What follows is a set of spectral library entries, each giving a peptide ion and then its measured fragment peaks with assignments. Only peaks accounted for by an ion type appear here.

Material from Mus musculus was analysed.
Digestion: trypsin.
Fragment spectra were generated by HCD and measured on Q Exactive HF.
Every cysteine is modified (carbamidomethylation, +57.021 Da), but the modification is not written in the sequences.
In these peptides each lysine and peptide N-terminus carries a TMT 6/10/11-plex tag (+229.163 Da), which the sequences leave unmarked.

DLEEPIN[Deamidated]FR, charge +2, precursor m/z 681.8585
120.081 3 imm. F
158.093 2 y1-NH3
175.119 13 y1
230.170 7 cleaved tag
305.161 5 y2-NH3
322.187 100 y2
326.171 1 int. PIN[Deamidated]
345.197 12 b1
419.204 2 y3-H2O
420.186 3 y3-NH3
430.286 3 a2
437.215 6 y3
458.281 7 b2
559.331 3 a3
587.324 15 b3
647.350 5 y5
672.855 1 parent-H2O^2
688.372 8 a4
716.367 30 b4
776.395 2 y6
813.419 7 b5
898.510 4 a6
926.503 6 b6
1018.523 3 y8
1023.521 1 b7-H2O
1041.530 33 b7
Confidence in the match: secure, 99%

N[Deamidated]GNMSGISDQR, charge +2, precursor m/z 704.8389
112.087 2 imm. R-NH3
175.119 11 y1
230.170 15 cleaved tag
285.167 4 y2-H2O
286.151 8 y2-NH3
303.178 100 y2
345.197 69 b1
402.219 2 b2
488.211 2 y4-NH3
516.264 4 b3
619.308 3 a4
647.301 4 b4
695.835 3 parent-H2O^2
696.329 4 parent-NH3^2
734.335 4 b5
762.374 2 y7
791.356 9 b6
876.447 5 a7
904.440 9 b7
991.468 3 b8
1064.480 45 y10
1088.488 2 b9-H2O
1106.499 47 b9
1234.548 4 b10
Confidence in the match: secure, 99%